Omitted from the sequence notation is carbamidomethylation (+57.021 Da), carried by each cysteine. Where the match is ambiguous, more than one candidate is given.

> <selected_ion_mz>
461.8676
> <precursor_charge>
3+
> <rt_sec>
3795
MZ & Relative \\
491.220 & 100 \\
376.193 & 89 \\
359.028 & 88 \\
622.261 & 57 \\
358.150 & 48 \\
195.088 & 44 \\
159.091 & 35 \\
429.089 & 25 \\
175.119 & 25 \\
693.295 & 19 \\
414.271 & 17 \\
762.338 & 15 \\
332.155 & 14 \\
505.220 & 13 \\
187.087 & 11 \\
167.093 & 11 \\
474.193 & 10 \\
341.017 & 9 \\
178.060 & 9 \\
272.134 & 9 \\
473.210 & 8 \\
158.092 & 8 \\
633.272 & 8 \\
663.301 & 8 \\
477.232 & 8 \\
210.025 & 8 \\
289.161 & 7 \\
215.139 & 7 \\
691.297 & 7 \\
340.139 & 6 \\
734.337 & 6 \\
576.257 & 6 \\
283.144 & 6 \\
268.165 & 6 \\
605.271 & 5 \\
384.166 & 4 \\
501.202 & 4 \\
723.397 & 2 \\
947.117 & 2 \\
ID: GHYFWAMDSNR
Probability: 99%
Could also be: n/a
Elemental formula: C62H82N18O17S | Theoretical neutral mass: 1382.5826 Da | Mass error: -1.2 ppm | Share of listed intensity explained: 69% | Backbone bonds with an ion: 9 of 10 | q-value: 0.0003 | Protein: Proteoglycan 4 isoform X1 (LOC106584136, A0A1S3PA95) | Protein positions: 535-545 | Precursor neutral mass: 1382.581 Da | Order not fixed by the main ion series: G1-H2
Labelled peaks: y1-NH3 158.092, imm W 159.091, a2 167.093, y1 175.119, b2 195.088, y2-NH3 272.134, y2 289.161, b3-H2O 340.139, b3 358.150, y3 376.193, y4-H2O 473.210, y4-NH3 474.193, y4 491.220, b4 505.220, y5 622.261, a5 663.301, b5 691.297, y6 693.295, a6 734.337, b6 762.338

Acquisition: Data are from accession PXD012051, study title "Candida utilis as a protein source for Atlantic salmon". Sampled organism(s): Salmo salar. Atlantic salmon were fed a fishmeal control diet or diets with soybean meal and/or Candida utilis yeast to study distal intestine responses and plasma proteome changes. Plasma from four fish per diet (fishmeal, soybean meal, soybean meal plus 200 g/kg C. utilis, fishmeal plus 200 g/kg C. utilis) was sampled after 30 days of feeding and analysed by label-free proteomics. Experimental condition: material: blood plasma. Proteins were proteolysed with trypsin. Spectra were acquired on Q Exactive.